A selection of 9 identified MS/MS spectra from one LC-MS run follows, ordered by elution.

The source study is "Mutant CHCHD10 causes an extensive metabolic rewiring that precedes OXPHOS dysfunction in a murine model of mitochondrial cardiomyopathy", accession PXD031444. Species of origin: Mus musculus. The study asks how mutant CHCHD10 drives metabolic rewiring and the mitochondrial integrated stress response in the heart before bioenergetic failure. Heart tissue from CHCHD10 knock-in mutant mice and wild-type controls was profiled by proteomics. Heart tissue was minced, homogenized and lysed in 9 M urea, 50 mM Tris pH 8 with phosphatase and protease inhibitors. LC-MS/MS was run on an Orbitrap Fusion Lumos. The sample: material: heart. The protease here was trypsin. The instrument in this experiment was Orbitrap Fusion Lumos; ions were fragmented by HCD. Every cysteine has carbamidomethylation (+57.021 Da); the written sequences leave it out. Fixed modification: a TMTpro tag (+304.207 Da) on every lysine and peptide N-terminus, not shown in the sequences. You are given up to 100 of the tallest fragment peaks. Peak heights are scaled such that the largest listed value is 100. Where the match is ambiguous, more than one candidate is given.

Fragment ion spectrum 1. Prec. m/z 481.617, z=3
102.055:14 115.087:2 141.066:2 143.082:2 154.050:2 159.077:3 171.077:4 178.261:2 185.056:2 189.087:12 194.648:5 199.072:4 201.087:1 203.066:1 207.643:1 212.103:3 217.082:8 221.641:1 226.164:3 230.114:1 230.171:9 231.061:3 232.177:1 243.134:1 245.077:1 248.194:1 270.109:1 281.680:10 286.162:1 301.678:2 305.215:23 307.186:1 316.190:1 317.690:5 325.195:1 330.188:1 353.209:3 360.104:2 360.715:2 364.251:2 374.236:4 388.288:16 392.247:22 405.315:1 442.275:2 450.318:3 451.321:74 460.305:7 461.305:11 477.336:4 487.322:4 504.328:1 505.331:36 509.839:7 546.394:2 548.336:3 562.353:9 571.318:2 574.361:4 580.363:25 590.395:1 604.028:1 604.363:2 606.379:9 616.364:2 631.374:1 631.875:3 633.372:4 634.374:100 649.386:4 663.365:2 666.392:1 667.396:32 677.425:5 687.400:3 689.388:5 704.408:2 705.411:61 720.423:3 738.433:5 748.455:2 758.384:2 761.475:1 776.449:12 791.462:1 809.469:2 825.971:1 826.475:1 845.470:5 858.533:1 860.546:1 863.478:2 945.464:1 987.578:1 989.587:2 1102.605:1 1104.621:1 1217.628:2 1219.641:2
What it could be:
#1 SLEAASEK, high, 99%
Source protein: Tropomyosin alpha-4 chain (Tpm4, Q6IRU2)
Organism: Mus musculus
Assignments: 451.321 y1, 226.164 y1^2, 580.363 y2, 667.396 y3, 738.433 y4, 809.469 y5, 392.247 b1, 505.331 b2, 634.374 b3, 705.411 b4, 776.449 b5, 863.478 b6, 562.353 y2-H2O, 281.680 y2-H2O^2, 649.386 y3-H2O, 325.195 y3-H2O^2, 720.423 y4-H2O, 360.715 y4-H2O^2, 791.462 y5-H2O, 487.322 b2-H2O, 616.364 b3-H2O, 687.400 b4-H2O, 845.470 b6-H2O, 364.251 a1, 477.336 a2, 606.379 a3, 748.455 a5, 115.087 int. AA-CO, 141.066 int. AS-H2O, 143.082 int. AA, 159.077 int. AS, 189.087 int. SE-CO, 199.072 int. SE-H2O, 201.087 int. EA, 212.103 int. AAS-H2O, 217.082 int. SE, 230.114 int. AAS, 243.134 int. LE, 102.055 immonium E, 305.215 whole tag

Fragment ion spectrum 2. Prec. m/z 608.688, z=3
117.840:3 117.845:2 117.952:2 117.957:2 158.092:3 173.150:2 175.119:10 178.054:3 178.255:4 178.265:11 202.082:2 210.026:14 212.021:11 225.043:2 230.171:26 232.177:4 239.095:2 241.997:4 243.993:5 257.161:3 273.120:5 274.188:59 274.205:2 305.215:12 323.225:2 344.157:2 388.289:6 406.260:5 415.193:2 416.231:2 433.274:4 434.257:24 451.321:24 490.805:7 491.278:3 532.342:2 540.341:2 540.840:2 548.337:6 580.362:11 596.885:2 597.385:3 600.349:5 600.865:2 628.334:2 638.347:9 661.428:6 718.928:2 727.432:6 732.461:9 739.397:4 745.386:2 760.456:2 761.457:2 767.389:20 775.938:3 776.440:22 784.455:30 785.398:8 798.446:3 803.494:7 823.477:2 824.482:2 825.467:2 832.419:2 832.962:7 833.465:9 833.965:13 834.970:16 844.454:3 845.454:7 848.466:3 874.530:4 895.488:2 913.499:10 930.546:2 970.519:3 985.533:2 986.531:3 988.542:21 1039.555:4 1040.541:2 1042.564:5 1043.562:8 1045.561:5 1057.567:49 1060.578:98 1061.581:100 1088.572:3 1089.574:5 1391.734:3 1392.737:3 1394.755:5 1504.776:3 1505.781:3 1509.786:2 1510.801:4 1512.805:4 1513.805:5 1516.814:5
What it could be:
#1 QKDVLNEDVR, fairly high, 90%
Source protein: Rho-associated protein kinase 2 (Rock2, P70336)
Organism: Mus musculus
Assignments: 175.119 y1, 274.188 y2, 745.386 y6, 844.454 y7, 433.274 b1, 490.805 b3^2, 540.341 b4^2, 596.885 b5^2, 775.938 b8^2, 825.467 b9^2, 158.092 y1-NH3, 257.161 y2-NH3, 305.215 whole tag, 540.840 b4^2 M+1

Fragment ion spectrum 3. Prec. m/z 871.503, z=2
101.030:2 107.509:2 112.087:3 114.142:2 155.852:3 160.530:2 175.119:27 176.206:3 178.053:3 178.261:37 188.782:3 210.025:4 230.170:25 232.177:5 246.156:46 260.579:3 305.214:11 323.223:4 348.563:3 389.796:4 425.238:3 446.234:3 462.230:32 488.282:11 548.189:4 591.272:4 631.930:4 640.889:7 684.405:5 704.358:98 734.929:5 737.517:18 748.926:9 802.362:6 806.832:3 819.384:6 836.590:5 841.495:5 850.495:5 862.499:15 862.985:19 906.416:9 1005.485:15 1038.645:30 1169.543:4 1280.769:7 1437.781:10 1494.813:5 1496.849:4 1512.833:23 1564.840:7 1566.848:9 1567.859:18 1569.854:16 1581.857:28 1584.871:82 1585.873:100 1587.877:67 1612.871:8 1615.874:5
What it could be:
#1 KVSDLESEAR, high, 99%
Source protein: Laminin subunit gamma-1 (Lamc1, P02468)
Organism: Mus musculus
Assignments: 175.119 y1, 246.156 y2, 462.230 y4, 591.272 y5, 704.358 y6, 819.384 y7, 906.416 y8, 1005.485 y9, 737.517 b1, 836.590 b2, 1038.645 b4, 1280.769 b6, 640.889 b6^2, 684.405 b7^2, 1496.849 b8, 748.926 b8^2, 802.362 y7-NH3, 862.499 p-H2O^2, 862.985 p-NH3^2, 112.087 immonium R-NH3, 305.214 whole tag

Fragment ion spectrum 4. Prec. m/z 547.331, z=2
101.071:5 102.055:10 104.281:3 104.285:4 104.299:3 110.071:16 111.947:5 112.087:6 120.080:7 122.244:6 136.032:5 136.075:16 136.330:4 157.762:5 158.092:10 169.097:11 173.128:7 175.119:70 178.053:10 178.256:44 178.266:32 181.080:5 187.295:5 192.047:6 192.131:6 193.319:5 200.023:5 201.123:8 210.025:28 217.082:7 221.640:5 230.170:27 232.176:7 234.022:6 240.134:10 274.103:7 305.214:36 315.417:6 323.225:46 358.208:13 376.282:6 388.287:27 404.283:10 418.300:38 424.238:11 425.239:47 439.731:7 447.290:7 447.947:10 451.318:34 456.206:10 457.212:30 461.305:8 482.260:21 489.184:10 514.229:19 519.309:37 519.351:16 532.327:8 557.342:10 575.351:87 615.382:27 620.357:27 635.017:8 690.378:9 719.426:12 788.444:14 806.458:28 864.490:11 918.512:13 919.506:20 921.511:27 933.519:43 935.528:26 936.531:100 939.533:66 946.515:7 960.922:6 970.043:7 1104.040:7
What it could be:
#1 VDTVSIR, high, 98%
Source protein: Peptide-N(4)-(N-acetyl-beta-glucosaminyl)asparagine amidase (Ngly1, Q9JI78)
Organism: Mus musculus
Assignments: 175.119 y1, 575.351 y5, 690.378 y6, 404.283 b1, 519.309 b2, 620.357 b3, 719.426 b4, 806.458 b5, 158.092 y1-NH3, 358.208 y3-NH3, 557.342 y5-H2O, 788.444 b5-H2O, 112.087 immonium R-NH3, 305.214 whole tag

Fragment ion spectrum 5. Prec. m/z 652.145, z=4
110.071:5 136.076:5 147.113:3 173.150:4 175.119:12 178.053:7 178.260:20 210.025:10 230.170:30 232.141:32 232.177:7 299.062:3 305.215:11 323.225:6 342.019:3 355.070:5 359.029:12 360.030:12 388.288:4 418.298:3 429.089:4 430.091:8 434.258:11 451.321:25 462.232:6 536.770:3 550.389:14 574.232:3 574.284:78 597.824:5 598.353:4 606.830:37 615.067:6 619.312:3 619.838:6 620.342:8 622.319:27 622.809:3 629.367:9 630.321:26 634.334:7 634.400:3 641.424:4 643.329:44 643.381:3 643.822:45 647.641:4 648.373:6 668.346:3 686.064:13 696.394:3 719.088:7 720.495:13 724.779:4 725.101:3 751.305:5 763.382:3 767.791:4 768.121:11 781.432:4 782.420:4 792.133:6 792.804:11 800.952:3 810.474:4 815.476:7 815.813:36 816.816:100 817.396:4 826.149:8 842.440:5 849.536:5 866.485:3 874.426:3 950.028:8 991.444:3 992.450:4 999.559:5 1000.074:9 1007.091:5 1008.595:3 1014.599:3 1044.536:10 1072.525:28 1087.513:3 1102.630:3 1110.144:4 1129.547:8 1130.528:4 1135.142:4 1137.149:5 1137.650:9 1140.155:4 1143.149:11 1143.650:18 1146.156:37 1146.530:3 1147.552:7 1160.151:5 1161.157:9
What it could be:
#1 EAEEKEKEGIVK, fairly high, 90%
Assignments: 451.321 y1, 550.389 y2, 720.495 y4, 849.536 y5, 641.424 y6^2, 615.067 y8^3, 724.779 y11^3, 434.258 b1, 634.334 b3, 763.382 b4, 598.353 b5^2, 629.367 b8^3, 648.373 b9^3, 686.064 b10^3, 719.088 b11^3, 647.641 p-H2O^4, 305.215 whole tag

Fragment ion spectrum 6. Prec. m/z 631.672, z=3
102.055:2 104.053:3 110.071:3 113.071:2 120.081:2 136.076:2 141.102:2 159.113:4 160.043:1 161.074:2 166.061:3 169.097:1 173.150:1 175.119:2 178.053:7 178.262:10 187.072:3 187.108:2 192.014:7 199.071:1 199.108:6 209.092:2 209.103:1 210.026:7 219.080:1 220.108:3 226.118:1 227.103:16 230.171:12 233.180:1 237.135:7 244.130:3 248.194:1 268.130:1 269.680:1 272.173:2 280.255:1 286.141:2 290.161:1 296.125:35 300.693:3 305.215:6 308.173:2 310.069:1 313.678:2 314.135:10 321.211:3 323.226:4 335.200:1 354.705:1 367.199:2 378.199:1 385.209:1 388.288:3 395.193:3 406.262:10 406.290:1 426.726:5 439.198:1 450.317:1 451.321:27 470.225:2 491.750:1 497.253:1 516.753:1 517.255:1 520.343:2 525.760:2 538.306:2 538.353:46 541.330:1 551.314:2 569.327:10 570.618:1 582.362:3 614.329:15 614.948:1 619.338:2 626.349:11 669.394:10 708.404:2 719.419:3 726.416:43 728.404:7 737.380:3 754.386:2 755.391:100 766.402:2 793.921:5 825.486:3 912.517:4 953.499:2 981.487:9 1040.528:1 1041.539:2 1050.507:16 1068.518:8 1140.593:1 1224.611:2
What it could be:
#1 TYGEPESVGMSK, high, 99%
Source protein: Emerin (Emd, O08579)
Organism: Mus musculus
Assignments: 451.321 y1, 538.353 y2, 269.680 y2^2, 669.394 y3, 335.200 y3^2, 726.416 y4, 825.486 y5, 912.517 y6, 406.262 b1, 569.327 b2, 626.349 b3, 755.391 b4, 981.487 b6, 1068.518 b7, 1224.611 b9, 520.343 y2-H2O, 708.404 y4-H2O, 354.705 y4-H2O^2, 551.314 b2-H2O, 737.380 b4-H2O, 1050.507 b7-H2O, 541.330 a2, 1040.528 a7, 159.113 int. SV-CO, 169.097 int. SV-H2O, 187.072 int. GE, 187.108 int. SV, 199.108 int. EP-CO, 209.092 int. EP-H2O, 219.080 int. MS, 226.118 int. SVG-H2O, 227.103 int. EP, 244.130 int. SVG, 296.125 int. PES-H2O, 314.135 int. PES, 470.225 int. PESVG, 102.055 immonium E, 104.053 immonium M, 136.076 immonium Y, 305.215 whole tag, 1041.539 a7 M+1

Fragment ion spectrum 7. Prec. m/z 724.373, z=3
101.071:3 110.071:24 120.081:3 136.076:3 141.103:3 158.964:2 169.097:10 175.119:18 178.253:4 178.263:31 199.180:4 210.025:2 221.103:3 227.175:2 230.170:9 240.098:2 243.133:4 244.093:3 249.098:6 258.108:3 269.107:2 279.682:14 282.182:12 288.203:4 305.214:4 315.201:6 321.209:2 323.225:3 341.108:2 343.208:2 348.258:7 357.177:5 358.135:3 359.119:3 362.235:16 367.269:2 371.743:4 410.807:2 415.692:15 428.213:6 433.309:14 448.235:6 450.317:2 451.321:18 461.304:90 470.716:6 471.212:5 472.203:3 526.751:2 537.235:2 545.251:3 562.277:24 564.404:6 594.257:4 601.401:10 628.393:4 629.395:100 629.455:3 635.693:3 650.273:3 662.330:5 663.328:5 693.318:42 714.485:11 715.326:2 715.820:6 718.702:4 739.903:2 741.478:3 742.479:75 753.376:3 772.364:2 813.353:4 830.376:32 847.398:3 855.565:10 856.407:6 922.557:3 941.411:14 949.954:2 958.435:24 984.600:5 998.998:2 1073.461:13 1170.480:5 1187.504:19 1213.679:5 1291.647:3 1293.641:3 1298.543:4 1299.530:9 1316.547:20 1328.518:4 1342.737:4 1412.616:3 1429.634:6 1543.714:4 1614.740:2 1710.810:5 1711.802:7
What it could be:
#1 GVPALIENDQHMNCIR, high, 99%
Source protein: Glycogen debranching enzyme (Agl, F8VPN4)
Organism: Mus musculus
Assignments: 175.119 y1, 288.203 y2, 448.235 y3, 562.277 y4, 693.318 y5, 830.376 y6, 415.692 y6^2, 958.435 y7, 1073.461 y8, 537.235 y8^2, 1187.504 y9, 594.257 y9^2, 1316.547 y10, 1429.634 y11, 715.326 y11^2, 1710.810 y14, 362.235 b1, 461.304 b2, 629.395 b4, 742.479 b5, 855.565 b6, 984.600 b7, 1213.679 b9, 739.903 b11^2, 998.998 b15^2, 545.251 y4-NH3, 813.353 y6-NH3, 941.411 y7-NH3, 471.212 y7-NH3^2, 1170.480 y9-NH3, 1298.543 y10-H2O, 1299.530 y10-NH3, 1412.616 y11-NH3, 847.398 y14-NH3^2, 433.309 a2, 601.401 a4, 714.485 a5, 718.702 p-NH3^3, 141.103 int. PA-CO, 169.097 int. PA, 199.180 int. LI-CO, 227.175 int. LI, 243.133 int. IE, 244.093 int. EN, 269.107 int. HM, 282.182 int. PAL, 341.108 int. END-H2O, 357.177 int. IEN, 358.135 int. NDQ, 359.119 int. END, 472.203 int. IEND, 101.071 immonium Q, 110.071 immonium H, 305.214 whole tag, 1711.802 y14 M+1

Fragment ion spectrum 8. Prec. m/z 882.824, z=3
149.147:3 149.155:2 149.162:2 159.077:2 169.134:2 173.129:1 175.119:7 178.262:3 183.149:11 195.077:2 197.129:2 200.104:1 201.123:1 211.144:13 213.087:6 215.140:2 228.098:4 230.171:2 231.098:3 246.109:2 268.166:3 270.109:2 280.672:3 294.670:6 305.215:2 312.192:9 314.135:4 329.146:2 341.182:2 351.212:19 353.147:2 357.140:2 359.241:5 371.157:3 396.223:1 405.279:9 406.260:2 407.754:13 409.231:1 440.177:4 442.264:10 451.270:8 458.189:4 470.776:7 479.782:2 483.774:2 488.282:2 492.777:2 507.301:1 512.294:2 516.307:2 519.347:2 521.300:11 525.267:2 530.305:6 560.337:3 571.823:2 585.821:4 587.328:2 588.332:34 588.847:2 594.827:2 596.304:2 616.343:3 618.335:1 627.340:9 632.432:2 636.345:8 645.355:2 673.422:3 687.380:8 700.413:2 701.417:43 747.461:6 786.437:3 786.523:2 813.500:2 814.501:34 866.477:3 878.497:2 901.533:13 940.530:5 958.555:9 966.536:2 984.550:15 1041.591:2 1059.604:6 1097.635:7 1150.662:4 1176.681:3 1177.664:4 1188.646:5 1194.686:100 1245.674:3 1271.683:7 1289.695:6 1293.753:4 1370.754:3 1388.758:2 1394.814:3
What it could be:
#1 M[Oxidation]AEILSGTETVPLTPVAQEALR, fairly high, 90%
Source protein: Titin (Ttn, A2ASS6)
Organism: Mus musculus
Assignments: 175.119 y1, 359.241 y3, 488.282 y4, 616.343 y5, 687.380 y6, 984.550 y9, 492.777 y9^2, 1097.635 y10, 1194.686 y11, 1293.753 y12, 1394.814 y13, 878.497 b5, 866.477 y8-NH3, 966.536 y9-H2O, 483.774 y9-H2O^2, 1176.681 y11-H2O, 1177.664 y11-NH3, 588.847 y11-H2O^2, 588.332 b3-CH4SO, 701.417 b4-CH4SO, 814.501 b5-CH4SO, 901.533 b6-CH4SO, 958.555 b7-CH4SO, 1059.604 b8-CH4SO, 1188.646 b9-CH4SO, 1289.695 b10-CH4SO, 1388.758 b11-CH4SO, 228.098 int. SGT-H2O, 246.109 int. SGT, 268.166 int. PVA, 312.192 int. PLT, 329.146 int. AQE, 396.223 int. PVAQ, 525.267 int. PVAQE, 596.304 int. PVAQEA, 305.215 whole tag

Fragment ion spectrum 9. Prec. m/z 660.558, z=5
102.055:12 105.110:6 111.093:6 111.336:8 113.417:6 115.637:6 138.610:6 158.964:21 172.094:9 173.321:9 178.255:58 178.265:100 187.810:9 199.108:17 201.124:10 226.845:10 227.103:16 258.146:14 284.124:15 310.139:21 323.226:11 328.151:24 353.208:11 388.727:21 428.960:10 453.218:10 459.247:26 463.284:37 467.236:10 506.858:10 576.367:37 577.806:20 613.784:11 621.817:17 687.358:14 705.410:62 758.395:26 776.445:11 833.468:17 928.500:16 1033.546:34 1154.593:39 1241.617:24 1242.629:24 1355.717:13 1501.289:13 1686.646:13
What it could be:
#1 ASLEAGAEPETIITSGLISPEGLAIDHFR, fairly high, 90%
Assignments: 459.247 y3, 687.358 y5, 758.395 y6, 928.500 y8, 1154.593 y10, 577.806 y10^2, 1241.617 y11, 463.284 b2, 576.367 b3, 705.410 b4, 776.445 b5, 833.468 b6, 1033.546 b8, 258.146 int. SGL, 284.124 int. PEG, 310.139 int. PET-H2O, 328.151 int. PET, 102.055 immonium E, 1242.629 y11 M+1